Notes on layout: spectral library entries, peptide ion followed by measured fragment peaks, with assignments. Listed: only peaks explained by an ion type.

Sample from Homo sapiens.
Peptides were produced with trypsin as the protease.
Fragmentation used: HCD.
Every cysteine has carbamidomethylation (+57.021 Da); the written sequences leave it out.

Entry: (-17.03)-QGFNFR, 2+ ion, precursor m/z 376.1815
[112.087, 1] "immonium R-NH3"
[120.081, 100] "immonium F"
[141.066, 5] "a2"
[157.109, 1] "y1-H2O"
[158.093, 4] "y1-NH3"
[169.061, 11] "b2"
[175.119, 20] "y1"
[177.103, 9] "internal GF-CO"
[205.098, 2] "internal GF"
[234.125, 4] "internal FN-CO"
[262.119, 7] "internal FN"
[283.640, 10] "y4-NH3++"
[288.134, 5] "a3"
[292.156, 1] "y4++"
[304.178, 2] "y2-H2O"
[305.161, 4] "y2-NH3"
[312.151, 2] "y5-NH3++"
[316.129, 2] "b3"
[322.188, 47] "y2"
[402.177, 6] "a4"
[419.204, 56] "y3-NH3"
[430.172, 1] "b4"
[436.231, 43] "y3"
[566.273, 12] "y4-NH3"
[577.245, 1] "b5"
[583.300, 8] "y4"
[623.294, 3] "y5-NH3"
[640.320, 1] "y5"
ID confidence: 98%

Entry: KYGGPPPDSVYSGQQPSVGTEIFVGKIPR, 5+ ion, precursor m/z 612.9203
[101.071, 26] "immonium Q"
[102.055, 19] "immonium E"
[120.081, 31] "immonium F"
[129.102, 22] "internal VG-CO"
[136.075, 60] "immonium Y"
[145.061, 7] "internal SG"
[157.097, 8] "internal VG"
[167.081, 7] "internal PS-H2O"
[175.119, 11] "y1"
[185.092, 9] "internal PS"
[186.087, 14] "internal GQ"
[213.086, 7] "internal PD"
[223.107, 8] "internal YS-CO"
[251.101, 11] "internal YS"
[272.171, 18] "y2"
[300.660, 10] "b6++"
[385.255, 8] "y3"
[406.207, 29] "b4"
[441.211, 10] "b9-H2O++"
[450.217, 8] "b9++"
[500.623, 24] "y14+++"
[503.259, 36] "b5"
[570.371, 29] "y5"
[580.345, 7] "y10++"
[600.310, 10] "b6"
[608.854, 37] "y11++"
[658.390, 18] "y12++"
[669.441, 19] "y6"
[701.909, 13] "y13++"
[741.432, 14] "y14-H2O++"
[750.431, 99] "y14++"
[750.931, 100] "y14++ 13C"
[805.949, 21] "y15-NH3++"
[812.392, 18] "b8"
[816.510, 24] "y7"
[881.413, 22] "b9-H2O"
[899.419, 28] "b9"
[929.596, 13] "y8"
[980.476, 8] "b10-H2O"
[998.489, 27] "b10"
[1058.638, 7] "y9"
[1216.700, 16] "y11"
ID confidence: 99%

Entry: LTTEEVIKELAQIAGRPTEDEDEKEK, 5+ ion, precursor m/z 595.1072
[101.071, 24] "immonium Q"
[102.055, 23] "immonium E"
[129.102, 45] "y1-H2O"
[130.086, 19] "y1-NH3"
[187.143, 65] "a2"
[197.127, 20] "b2-H2O"
[215.138, 47] "b2"
[258.144, 12] "y2-H2O"
[360.141, 5] "internal TEE"
[442.266, 7] "internal KELA"
[461.185, 6] "internal TTEE"
[533.291, 14] "y4"
[570.320, 5] "b10-NH3++"
[716.824, 36] "y12++"
[729.363, 14] "y19+++"
[743.343, 6] "y13-H2O++"
[752.345, 100] "y13++"
[767.058, 18] "y20+++"
[770.428, 7] "b14++"
[777.369, 6] "y6"
[808.886, 67] "y14++"
[843.098, 43] "y22+++"
[864.411, 5] "y15-NH3++"
[872.917, 23] "y15++"
[873.415, 27] "y15++ 13C"
[886.115, 7] "y23+++"
[908.444, 23] "y16++"
[964.981, 5] "y17++"
[1029.506, 6] "y18++"
[1043.543, 5] "b9"
[1093.547, 6] "y19++"
ID confidence: 99%

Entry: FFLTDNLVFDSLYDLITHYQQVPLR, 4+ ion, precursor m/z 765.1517
[101.071, 5] "immonium Q"
[110.072, 6] "immonium H"
[120.081, 100] "immonium F"
[136.076, 24] "immonium Y"
[173.128, 10] "internal SL-CO"
[175.119, 10] "y1"
[183.149, 7] "internal PL-CO"
[187.144, 4] "internal LT-CO"
[199.180, 10] "internal LI-CO"
[201.123, 8] "internal SL"
[211.144, 6] "internal PL"
[215.139, 8] "internal LT"
[227.175, 8] "internal LI"
[228.134, 6] "internal NL"
[229.118, 5] "internal DL"
[230.077, 3] "internal DN"
[235.107, 6] "internal FD-CO"
[239.114, 3] "internal TH"
[263.102, 15] "internal FD"
[267.149, 23] "a2"
[279.097, 7] "internal YD"
[295.144, 17] "b2"
[327.202, 3] "internal NLV"
[331.124, 4] "internal TDN"
[332.124, 12] "internal FDS-H2O"
[343.161, 4] "internal DNL"
[350.134, 8] "internal FDS"
[368.229, 5] "y3-NH3"
[385.255, 24] "y3"
[392.181, 11] "internal LYD"
[408.228, 4] "b3"
[444.209, 7] "internal LTDN"
[484.324, 7] "y4"
[520.785, 10] "y8++"
[571.309, 11] "y9++"
[612.382, 8] "y5"
[627.851, 8] "y10++"
[684.393, 14] "y11++"
[720.335, 3] "b6-H2O"
[721.317, 6] "b6-NH3"
[738.345, 14] "b6"
[740.441, 12] "y6"
[741.906, 22] "y12++"
[823.438, 55] "y13++"
[833.419, 5] "b7-H2O"
[834.403, 8] "b7-NH3"
[851.430, 21] "b7"
[879.980, 9] "y14++"
[903.504, 21] "y7"
[923.497, 16] "y15++"
[932.486, 3] "b8-H2O"
[933.470, 6] "b8-NH3"
[950.497, 10] "b8"
[981.010, 14] "y16++"
[1040.564, 17] "y8"
[1045.539, 4] "y17-H2O++"
[1054.544, 28] "y17++"
[1104.079, 4] "y18++"
[1141.611, 26] "y9"
[1254.695, 7] "y10"
ID confidence: 99%